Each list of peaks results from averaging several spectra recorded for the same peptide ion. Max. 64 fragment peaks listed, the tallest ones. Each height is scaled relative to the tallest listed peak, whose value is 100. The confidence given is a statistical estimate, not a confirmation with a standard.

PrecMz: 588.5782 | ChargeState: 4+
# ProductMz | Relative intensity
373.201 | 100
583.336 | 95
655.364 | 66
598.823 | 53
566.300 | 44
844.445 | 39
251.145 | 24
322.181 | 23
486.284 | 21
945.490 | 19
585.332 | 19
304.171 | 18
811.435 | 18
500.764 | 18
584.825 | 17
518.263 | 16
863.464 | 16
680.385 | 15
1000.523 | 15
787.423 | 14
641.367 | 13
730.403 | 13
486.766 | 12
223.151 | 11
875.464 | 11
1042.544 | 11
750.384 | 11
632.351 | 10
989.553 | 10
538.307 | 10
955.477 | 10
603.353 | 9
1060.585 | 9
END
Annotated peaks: a2 = 223.151; b2 = 251.145; b3-H2O = 304.171; b3 = 322.181; y3 = 373.201; y4 = 486.284; b9++ = 500.764; int PSHPV = 518.263; a5 = 538.307; b5 = 566.300; y5 = 583.336; b11++ = 598.823; b12++ = 655.364; y6 = 730.403; y7 = 787.423; b16++ = 811.435; y8 = 844.445; b8 = 863.464; y9 = 945.490; b9 = 1000.523; y10 = 1042.544
Top hit: HLAPFLPSHPVIPTGGFPLPEK (prob. 99%)
Mods: none | Molecular formula: C114H171N27O27 | Backbone bonds with an ion: 14 of 21

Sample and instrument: Sample species: Zea mays. Fragmentation technique: CID.